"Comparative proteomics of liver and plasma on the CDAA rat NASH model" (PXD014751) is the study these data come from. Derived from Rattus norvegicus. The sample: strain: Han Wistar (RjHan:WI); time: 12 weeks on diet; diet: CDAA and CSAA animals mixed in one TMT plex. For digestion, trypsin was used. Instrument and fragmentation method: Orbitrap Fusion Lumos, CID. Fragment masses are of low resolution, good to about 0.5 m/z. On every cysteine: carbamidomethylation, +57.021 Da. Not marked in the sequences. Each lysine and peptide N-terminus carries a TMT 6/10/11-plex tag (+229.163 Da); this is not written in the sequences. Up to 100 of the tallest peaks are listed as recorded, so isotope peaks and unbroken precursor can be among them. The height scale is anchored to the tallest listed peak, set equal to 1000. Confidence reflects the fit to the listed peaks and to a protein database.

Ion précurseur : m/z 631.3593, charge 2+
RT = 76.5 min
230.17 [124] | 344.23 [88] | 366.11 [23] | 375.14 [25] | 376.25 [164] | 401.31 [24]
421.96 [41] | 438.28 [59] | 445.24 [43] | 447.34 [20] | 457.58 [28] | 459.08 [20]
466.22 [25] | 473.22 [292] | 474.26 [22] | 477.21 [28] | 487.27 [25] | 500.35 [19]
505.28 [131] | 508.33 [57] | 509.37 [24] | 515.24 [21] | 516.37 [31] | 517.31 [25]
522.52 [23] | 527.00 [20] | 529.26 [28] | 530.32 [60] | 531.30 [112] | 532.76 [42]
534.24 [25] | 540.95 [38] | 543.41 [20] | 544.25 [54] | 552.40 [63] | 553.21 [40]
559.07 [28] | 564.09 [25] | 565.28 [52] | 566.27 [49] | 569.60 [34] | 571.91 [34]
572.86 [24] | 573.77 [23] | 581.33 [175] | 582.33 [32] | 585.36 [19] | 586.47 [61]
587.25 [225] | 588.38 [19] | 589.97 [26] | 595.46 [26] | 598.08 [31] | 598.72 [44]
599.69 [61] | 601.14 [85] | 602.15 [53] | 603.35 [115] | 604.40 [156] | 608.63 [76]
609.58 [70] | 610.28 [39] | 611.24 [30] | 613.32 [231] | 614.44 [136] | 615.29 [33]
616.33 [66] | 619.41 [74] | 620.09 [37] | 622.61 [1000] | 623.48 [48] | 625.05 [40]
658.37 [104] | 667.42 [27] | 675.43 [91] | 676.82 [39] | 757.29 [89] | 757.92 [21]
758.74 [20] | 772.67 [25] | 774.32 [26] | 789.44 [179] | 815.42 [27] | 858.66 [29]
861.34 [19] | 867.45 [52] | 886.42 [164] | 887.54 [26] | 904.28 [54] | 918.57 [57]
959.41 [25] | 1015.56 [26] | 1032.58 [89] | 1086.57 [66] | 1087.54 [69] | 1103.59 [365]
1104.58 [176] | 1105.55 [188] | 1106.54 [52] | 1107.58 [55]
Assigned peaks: 376.25 -> y1 +K | 505.28 -> y2 +E | 604.40 -> y3 +V | 675.43 -> y4 +A | 789.44 -> y5 +N | 918.57 -> y6 +E | 344.23 -> b1 +N | 473.22 -> b2 +E | 587.25 -> b3 +N | 757.29 -> b5 +AV | 886.42 -> b6 +E | 487.27 -> y2-H2O | 445.24 -> a2 | 658.37 -> b4 or y4-NH3 | 622.61 -> prec-H2O^2 | 474.26 -> b2 isotope | 588.38 -> b3 isotope | 887.54 -> b6 isotope
Leading candidate: NENAVEK (prob. 0.99)
Modified residues: only the fixed ones
Theoretical neutral mass: 1260.7080 Da
Precursor error: -3.1 ppm
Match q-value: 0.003
Source protein: Adenosylhomocysteinase (Ahcy, P10760)
Position in protein: 312-318
Organism: Rattus norvegicus
Observed mass: 1260.704 Da
Termini: one end was not made by the enzyme